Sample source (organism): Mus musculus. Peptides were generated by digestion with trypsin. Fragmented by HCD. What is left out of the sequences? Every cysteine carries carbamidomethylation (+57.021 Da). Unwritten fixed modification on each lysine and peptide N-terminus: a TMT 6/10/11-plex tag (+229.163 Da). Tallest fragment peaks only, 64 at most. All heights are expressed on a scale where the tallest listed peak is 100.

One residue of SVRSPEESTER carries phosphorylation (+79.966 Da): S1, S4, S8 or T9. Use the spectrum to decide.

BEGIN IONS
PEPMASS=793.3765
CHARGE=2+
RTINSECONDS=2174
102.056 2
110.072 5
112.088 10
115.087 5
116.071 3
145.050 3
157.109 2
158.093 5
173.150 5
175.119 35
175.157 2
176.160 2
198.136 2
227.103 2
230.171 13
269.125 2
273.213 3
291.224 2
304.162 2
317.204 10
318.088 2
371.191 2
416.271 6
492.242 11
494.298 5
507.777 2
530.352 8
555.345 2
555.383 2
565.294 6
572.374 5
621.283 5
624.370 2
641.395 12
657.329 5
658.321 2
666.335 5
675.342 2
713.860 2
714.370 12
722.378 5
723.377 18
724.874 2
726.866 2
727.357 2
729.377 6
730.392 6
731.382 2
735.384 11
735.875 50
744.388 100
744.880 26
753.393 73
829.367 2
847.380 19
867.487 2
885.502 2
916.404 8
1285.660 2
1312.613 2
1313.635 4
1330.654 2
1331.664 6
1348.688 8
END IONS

With the modification at S4, the peptide reads SVRS[+79.9663]PEESTER. S4 fits b1+ at 317.204, b2+ at 416.271 and b3+ at 572.374; the alternative, S1, fails to. The observation of y4+ at 492.242, y5+ at 621.283 and y7+ at 847.380 is consistent with S4 and inconsistent with S8. Putting the modification on S4 matches y4+ at 492.242, y5+ at 621.283 and y7+ at 847.380; putting it on T9 does not.

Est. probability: 0.99
Assignments: precursor-H3PO4++ = 744.388, y1+ = 175.119, y7+ = 847.380, whole tag = 230.171, b4-H3PO4+ = 641.395, y4+ = 492.242, b1+ = 317.204, immonium R-NH3 = 112.088, y8-H3PO4+ = 916.404, b2+ = 416.271, b10-H3PO4++ = 657.329, y1-NH3+ = 158.093, y5+ = 621.283, b3+ = 572.374, y7-H2O+ = 829.367, y2+ = 304.162, b6-H3PO4+ = 867.487, y1-H2O+ = 157.109, b3-NH3+ = 555.345, immonium E = 102.056, internal PE = 227.103